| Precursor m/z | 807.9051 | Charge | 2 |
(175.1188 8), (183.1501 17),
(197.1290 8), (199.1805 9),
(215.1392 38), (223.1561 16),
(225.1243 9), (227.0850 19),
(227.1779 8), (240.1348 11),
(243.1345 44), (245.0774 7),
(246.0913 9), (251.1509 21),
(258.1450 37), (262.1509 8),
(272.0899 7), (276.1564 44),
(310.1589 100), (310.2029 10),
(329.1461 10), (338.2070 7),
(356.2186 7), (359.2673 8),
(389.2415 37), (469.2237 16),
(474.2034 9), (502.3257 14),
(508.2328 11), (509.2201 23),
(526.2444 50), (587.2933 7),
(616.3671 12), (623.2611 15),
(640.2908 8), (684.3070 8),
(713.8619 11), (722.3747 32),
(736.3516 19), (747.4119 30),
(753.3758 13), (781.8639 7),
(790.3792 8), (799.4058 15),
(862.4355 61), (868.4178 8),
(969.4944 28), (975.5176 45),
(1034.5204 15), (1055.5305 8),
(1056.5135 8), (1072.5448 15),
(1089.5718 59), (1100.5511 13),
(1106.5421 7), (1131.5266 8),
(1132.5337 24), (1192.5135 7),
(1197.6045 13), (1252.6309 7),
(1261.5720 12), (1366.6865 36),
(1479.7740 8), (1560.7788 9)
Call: GNK[Biotin]NLDMNLLEK
Probability: 0.90
Modified residues: biotinylation on K3 | Theoretical neutral mass: 1613.7905 Da | Mass error: +3.2 ppm | Intensity explained: 58%
Peaks accounted for: [(199.1805, "int(LL-CO)"), (215.1392, "int(LE-CO)"), (225.1243, "int(LE-H2O)"), (227.1779, "int(LL)"), (243.1345, "int(LE)"), (246.0913, "int(MN)"), (258.1450, "y2-H2O"), (276.1564, "y2"), (338.2070, "int(LLE-H2O)"), (356.2186, "int(LLE)"), (389.2415, "y3"), (469.2237, "int(NK[Biotin])"), (474.2034, "int(NLDM)"), (502.3257, "y4"), (508.2328, "b3-H2O"), (509.2201, "b3-NH3"), (526.2444, "b3"), (616.3671, "y5"), (623.2611, "b4-NH3"), (640.2908, "b4"), (713.8619, "y10-NH3++"), (722.3747, "y10++"), (736.3516, "b5-NH3"), (747.4119, "y6"), (753.3758, "b5"), (862.4355, "y7"), (975.5176, "y8"), (1072.5448, "y9-NH3"), (1089.5718, "y9")]

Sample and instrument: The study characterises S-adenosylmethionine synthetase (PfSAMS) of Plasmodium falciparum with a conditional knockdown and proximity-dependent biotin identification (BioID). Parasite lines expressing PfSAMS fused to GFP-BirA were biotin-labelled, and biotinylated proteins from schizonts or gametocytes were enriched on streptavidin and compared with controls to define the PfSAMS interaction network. Conditions of this sample: organism: Plasmodium falciparum; strain: NF54; extract: streptavidin pull-down of biotinylated proteins; method: nanoLC-MS/MS Orbitrap Exploris 480 DDA positive mode. The peptides come from proteins digested with trypsin. Fragmentation used: HCD.